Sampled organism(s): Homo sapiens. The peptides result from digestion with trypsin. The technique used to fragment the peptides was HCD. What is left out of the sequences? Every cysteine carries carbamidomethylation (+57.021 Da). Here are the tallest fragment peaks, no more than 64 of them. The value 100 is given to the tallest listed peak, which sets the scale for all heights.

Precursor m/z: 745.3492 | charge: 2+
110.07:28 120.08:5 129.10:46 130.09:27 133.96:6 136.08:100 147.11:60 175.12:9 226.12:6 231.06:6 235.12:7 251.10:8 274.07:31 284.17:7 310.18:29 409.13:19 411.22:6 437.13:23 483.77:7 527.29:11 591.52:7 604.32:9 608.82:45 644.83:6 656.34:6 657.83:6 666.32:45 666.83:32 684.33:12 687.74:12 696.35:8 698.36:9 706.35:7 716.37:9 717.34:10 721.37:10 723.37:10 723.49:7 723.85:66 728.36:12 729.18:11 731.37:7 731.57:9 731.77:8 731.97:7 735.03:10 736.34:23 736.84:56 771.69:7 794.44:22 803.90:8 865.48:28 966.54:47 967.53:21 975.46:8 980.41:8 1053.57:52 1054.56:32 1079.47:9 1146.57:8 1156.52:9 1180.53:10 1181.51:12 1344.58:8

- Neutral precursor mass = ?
  The calculation (m/z − 1.00728) × 2 returns 1488.684 Da.

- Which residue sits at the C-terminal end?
  Lysine (K).

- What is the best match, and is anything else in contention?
  [Carbamyl]-DDYSTAQRVTYK, probability 0.99

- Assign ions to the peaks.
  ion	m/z
y1+	147.11
y2+	310.18
y3+	411.22
y8+	966.54
y8++	483.77
y9+	1053.57
y9++	527.29
y10++	608.82
b2+	274.07
b3+	437.13
b8+	980.41
b9+	1079.47
b10+	1180.53
y1-H2O+	129.10
y1-NH3+	130.09
a3+	409.13
precursor-H2O++	736.34
precursor-NH3++	736.84
int YS	251.10
Imm-Y	136.08

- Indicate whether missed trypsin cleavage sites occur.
  Yes; the enzyme missed 1, after R8.

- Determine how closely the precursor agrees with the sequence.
  The calculated m/z comes out at 745.3495, for an error of -0.4 ppm.

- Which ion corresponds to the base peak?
  The peak at m/z 136.08 is Imm-Y: the immonium ion of tyrosine.

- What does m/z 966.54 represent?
  At m/z 966.54: y8+, corresponding to the last 8 residues (TAQRVTYK), charge 1+.